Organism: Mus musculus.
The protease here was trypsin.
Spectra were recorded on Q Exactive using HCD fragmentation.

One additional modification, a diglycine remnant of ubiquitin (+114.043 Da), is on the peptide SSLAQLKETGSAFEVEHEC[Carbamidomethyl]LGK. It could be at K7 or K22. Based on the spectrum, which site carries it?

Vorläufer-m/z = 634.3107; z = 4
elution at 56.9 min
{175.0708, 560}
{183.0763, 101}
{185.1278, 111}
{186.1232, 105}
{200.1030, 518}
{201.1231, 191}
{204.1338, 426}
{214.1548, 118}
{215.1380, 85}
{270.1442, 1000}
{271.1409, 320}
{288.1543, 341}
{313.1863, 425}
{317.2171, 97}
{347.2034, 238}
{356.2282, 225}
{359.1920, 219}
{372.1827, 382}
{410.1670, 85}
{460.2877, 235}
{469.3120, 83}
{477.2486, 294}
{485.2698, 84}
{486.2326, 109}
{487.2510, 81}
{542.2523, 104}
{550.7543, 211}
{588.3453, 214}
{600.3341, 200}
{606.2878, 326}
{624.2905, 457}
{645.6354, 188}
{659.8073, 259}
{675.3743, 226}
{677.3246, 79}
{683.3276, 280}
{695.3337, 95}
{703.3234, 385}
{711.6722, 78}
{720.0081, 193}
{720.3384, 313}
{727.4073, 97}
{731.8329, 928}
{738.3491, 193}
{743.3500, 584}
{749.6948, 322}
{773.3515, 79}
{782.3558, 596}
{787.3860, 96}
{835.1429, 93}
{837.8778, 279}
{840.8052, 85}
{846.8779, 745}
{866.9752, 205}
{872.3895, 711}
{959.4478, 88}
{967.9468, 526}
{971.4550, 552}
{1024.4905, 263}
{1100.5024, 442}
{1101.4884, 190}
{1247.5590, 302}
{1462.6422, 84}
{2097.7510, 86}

The modified site is K7, giving SSLAQLK[GG]ETGSAFEVEHEC[Carbamidomethyl]LGK. Supporting ion data: y13++ at 731.8329, y15++ at 846.8779 and y7 at 872.3895. Fit: K7, not K22.

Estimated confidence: near certain
Assignments: 175.0708 = b2, 185.1278 = internal-LA, 186.1232 = y2-H2O, 200.1030 = internal-AQ, 201.1231 = internal-SL, 204.1338 = y2, 270.1442 = b3-H2O, 288.1543 = b3, 313.1863 = internal-LAQ, 317.2171 = y3, 356.2282 = internal-LK[GG], 359.1920 = b4, 372.1827 = y6++, 477.2486 = y4, 485.2698 = internal-LK[GG]E, 486.2326 = y8++, 487.2510 = b5, 550.7543 = y9++, 600.3341 = b6, 606.2878 = y5, 624.2905 = y10++, 645.6354 = y16+++, 659.8073 = y11++, 683.3276 = y17+++, 703.3234 = y12++, 731.8329 = y13++, 743.3500 = y6, 749.6948 = y19+++, 773.3515 = y14-H2O++, 782.3558 = y14++, 787.3860 = y20+++, 837.8778 = y15-H2O++, 846.8779 = y15++, 872.3895 = y7, 967.9468 = y16++, 971.4550 = y8, 1024.4905 = y17++, 1100.5024 = y9, 1247.5590 = y10